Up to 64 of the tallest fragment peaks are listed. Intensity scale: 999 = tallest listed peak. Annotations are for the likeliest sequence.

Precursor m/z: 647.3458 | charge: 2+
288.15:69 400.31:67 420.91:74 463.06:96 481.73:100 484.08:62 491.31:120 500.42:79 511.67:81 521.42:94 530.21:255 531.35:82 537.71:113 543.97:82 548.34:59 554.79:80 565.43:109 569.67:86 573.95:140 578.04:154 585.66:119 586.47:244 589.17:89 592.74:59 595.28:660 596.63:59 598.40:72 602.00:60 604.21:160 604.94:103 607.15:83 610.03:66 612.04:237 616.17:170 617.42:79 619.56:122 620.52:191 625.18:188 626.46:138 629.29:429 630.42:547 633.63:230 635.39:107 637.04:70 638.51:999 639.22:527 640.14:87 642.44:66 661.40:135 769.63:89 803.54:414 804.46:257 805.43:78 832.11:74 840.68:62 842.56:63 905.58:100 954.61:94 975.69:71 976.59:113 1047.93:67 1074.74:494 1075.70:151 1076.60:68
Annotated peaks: 803.54 (y8) | 573.95 (y12++) | 491.31 (b5) | 548.34 (b6) | 661.40 (b7) | 975.69 (b10) | 1074.74 (b11) | 595.28 (b12++) | 288.15 (b3-H2O) | 638.51 (precursor-H2O++) | 804.46 (y8 iso1) | 1075.70 (b11 iso1)
Proposed sequence: FSAGKGLKDAVNS
Certainty: near certain
Close rivals: nothing close
Calculated mass: 1292.6725 Da | Intensity explained: 35% | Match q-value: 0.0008 | Residues the ladder does not order: S2-K5, K8-A10

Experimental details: Digested with trypsin. MS used: LTQ Orbitrap Elite. Low-resolution MS/MS; allow 0.5 m/z on fragment masses.